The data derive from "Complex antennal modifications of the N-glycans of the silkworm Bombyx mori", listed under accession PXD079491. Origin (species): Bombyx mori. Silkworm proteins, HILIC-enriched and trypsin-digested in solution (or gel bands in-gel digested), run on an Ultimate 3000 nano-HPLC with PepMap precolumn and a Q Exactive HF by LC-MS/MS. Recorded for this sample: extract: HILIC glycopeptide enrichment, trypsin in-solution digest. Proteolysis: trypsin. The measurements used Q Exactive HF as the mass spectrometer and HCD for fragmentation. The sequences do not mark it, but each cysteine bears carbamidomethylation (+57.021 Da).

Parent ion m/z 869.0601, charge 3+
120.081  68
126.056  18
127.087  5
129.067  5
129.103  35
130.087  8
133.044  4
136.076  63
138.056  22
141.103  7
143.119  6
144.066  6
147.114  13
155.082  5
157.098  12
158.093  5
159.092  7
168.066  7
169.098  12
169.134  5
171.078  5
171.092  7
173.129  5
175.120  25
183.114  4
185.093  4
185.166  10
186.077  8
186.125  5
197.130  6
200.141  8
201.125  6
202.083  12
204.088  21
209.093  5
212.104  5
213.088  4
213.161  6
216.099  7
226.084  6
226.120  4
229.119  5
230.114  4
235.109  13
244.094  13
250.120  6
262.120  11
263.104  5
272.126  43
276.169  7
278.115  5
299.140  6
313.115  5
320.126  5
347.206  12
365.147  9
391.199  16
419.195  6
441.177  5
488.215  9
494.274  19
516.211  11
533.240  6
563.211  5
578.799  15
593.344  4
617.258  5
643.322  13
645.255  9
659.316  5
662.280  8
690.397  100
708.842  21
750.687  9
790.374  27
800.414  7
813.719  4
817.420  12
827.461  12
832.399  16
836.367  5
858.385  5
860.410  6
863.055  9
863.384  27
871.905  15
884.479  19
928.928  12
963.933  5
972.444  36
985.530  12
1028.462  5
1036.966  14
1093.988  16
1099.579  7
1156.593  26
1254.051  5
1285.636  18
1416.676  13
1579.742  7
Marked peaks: y1+ +R at 175.120 | y2+ +T at 276.169 | y3+ +A at 347.206 | y4+ +F at 494.274 | y5+ +V at 593.344 | y6+ +P at 690.397 | y7+ +H at 827.461 | y8+ +G at 884.479 | y9+ +T at 985.530 | y10+ +N at 1099.579 | y11+ +G at 1156.593 | y11++ at 578.799 | y12+ +E at 1285.636 | y12++ at 643.322 | y13+ +M at 1416.676 | y13++ at 708.842 | y14+ +Y at 1579.742 | y14++ at 790.374 | y15++ +Y at 871.905 | y16++ +N at 928.928 | y17++ +S at 972.444 | y18++ +E at 1036.966 | y19++ +N at 1093.988 | b2+ +VG at 157.098 | b3+ +D at 272.126 | b4+ +F at 419.195 | b5+ +N at 533.240 | b6+ +E at 662.280 | y1-NH3+ at 158.093 | y17-NH3++ at 963.933 | y18-NH3++ at 1028.462 | b5-NH3+ at 516.211 | b6-NH3+ at 645.255 | a2+ at 129.103 | a4+ at 391.199 | parent-H2O+++ at 863.055 | parent-NH3+++ at 863.384 | int. PV-CO at 169.134 | int. PV at 197.130 | int. SN at 202.083 | int. NT at 216.099 | int. NE-H2O at 226.084 | int. DF-CO at 235.109 | int. NE at 244.094 | int. NY-CO at 250.120 | int. FN at 262.120 | int. DF at 263.104 | int. NY at 278.115 | int. GDF at 320.126 | int. SNY at 365.147 | int. NYY at 441.177 | immonium F at 120.081 | immonium Y at 136.076
Plausible peptides:
#1 VGDFNESNYYMEGNTGHPVFATR (99%)
Molecular formula: C114H161N31O38S | Calculated mass: 2604.1340 Da | Error: +9.4 ppm | Bond coverage: 21 of 22 | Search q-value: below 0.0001 | Protein: Beta-ureidopropionase (100329149, D2Y5R5) | Position in protein: 202-224 | Measured neutral mass: 2604.158 Da